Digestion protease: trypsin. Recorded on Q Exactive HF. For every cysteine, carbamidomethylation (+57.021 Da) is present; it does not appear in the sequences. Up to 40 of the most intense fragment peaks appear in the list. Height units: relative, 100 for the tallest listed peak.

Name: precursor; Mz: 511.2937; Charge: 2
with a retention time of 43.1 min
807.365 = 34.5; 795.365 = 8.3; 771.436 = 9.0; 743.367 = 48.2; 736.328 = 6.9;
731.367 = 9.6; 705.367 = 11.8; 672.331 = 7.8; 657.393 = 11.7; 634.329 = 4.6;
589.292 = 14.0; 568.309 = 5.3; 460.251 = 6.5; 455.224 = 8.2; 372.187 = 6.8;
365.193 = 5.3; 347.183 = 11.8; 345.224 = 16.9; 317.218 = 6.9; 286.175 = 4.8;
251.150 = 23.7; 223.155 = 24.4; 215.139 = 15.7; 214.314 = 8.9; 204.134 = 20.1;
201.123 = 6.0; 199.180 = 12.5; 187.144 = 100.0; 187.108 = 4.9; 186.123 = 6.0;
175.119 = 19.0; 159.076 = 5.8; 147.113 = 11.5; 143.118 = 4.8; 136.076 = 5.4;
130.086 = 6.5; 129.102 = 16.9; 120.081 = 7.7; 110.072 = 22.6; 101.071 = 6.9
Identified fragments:
mz,ion
110.072,imm(H)
129.102,y1-H2O
130.086,y1-NH3
147.113,y1
186.123,y2-H2O
187.108,y2-NH3
204.134,y2
223.155,a2
251.150,b2
317.218,y3
347.183,b3-H2O
365.193,b3
634.329,b6
657.393,y7
705.367,b7
771.436,y8
Best candidate: HLNPTAAIGK
Confidence in the match: confident, 99%
PTMs: none
Monoisotopic mass: 1020.5716 Da
Precursor error: +1.2 ppm
Share of listed intensity explained: 35%
Bond coverage: 6 of 9
Precursor neutral mass: 1020.573 Da
Order not fixed by the main ion series: H1-L2, P4-A6
Further peaks fit a co-eluting peptide: TIAM[+15.9949]EDGLR, 2+, precursor 511.25. Ions: y1 175.119, b2 215.139, b3 286.175, y3 345.224, y4 460.251, y5 589.292, y6 736.328, y7 807.365